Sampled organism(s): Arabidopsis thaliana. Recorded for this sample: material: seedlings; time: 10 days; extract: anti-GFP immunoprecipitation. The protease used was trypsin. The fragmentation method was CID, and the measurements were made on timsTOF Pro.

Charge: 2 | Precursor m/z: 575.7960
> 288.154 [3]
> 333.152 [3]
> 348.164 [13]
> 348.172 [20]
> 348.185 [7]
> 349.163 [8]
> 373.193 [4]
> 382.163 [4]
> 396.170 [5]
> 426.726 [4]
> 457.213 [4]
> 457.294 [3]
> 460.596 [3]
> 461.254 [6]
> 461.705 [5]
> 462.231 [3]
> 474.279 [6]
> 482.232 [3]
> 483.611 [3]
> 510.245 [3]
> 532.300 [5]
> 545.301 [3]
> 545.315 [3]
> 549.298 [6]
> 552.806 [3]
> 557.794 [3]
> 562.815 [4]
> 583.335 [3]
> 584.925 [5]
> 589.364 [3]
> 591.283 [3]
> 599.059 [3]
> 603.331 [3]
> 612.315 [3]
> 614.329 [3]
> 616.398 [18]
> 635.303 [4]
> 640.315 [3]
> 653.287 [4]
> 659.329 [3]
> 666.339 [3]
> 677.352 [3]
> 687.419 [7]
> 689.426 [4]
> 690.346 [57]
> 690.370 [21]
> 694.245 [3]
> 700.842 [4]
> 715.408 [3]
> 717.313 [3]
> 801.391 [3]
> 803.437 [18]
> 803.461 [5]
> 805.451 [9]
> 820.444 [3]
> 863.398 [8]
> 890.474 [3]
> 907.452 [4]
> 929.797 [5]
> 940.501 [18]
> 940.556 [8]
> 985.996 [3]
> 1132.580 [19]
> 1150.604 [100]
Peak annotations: 474.279: y4; 690.346: y6 +SE; 803.437: y7 +L; 940.501: y8 +H; 348.164: b3 +(-17.03)-QVH; 461.254: b4 +L; 863.398: b8; 462.231: y8-NH3++; 659.329: b6-H2O; 717.313: b7-NH3
Match: (-17.03)-QVHLSEGEIR, 90%
PTMs: cyclisation to pyroglutamate on the N-terminus; Elemental formula: C49H79N15O17; Protein match: Serine/threonine-protein phosphatase PP1 isozyme 1 (TOPP1, P30366); Observed mass: 1149.577 Da; Residues the ladder does not order: Q1-V2, S5-E6, G7-E8, I9-R10